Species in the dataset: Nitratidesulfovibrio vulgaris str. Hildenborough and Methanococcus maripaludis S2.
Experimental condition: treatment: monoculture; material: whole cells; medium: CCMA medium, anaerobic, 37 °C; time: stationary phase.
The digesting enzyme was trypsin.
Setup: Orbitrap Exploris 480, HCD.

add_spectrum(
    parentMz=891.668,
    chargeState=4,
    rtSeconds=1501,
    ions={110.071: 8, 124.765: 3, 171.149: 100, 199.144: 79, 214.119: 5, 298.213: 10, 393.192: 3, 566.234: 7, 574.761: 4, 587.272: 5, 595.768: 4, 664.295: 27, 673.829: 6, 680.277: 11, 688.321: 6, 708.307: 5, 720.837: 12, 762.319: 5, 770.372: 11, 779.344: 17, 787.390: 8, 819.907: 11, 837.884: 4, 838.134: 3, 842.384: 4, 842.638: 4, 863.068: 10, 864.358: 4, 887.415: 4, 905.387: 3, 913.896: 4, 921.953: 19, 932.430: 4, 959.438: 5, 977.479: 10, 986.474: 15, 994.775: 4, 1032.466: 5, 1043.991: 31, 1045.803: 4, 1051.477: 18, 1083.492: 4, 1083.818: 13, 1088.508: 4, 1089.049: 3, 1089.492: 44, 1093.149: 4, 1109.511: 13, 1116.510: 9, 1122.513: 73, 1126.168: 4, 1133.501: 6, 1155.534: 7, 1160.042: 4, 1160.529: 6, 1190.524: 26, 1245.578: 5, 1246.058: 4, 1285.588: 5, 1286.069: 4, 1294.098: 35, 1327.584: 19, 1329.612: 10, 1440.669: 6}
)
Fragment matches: imm. H (110.071), a(2) (171.149), b(2) (199.144), int. VN (214.119), b(3) (298.213), y(3) (393.192), y(5) (587.272), y(12) 2+ (595.768), y(13) 2+ (664.295), b(14) 2+ (673.829), y(6) (688.321), y(14) 2+ (720.837), y(15) 2+ (770.372), y(7) (787.390), y(16) 2+ (819.907), y(25) 3+ (863.068), parent-NH3 4+ (887.415), y(18) 2+ (921.953), y(27) 3+ (932.430), y(9) (959.438), b(10) (977.479), y(19) 2+ (986.474), y(30) 3+ (1032.466), y(20) 2+ (1043.991), y(31) 3+ (1051.477), y(32) 3+ (1089.492), y(21) 2+ (1109.511), y(33) 3+ (1122.513), y(11) (1133.501), y(34) 3+ (1155.534), y(22) 2+ (1160.042), y(12) (1190.524), y(25)-NH3 2+ (1285.588), y(25) 2+ (1294.098), y(13) (1327.584), y(26) 2+ (1329.612), y(14) (1440.669)
Peptide matches: {"VVVNGNADHAPGNTMDEGFVVIHGSSGDVTGHSMR": 0.99}
Intensity explained: 82%; Bond coverage: 24 of 34; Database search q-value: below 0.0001; From protein: Glutamate synthase large subunit archaeal subunit 3 (MMP0082, Q6M136); Measured neutral mass: 3562.643 Da; Order taken from the database: N6-D8, P11-N13, G18-F19, G27-D28, G31-H32, S33-R35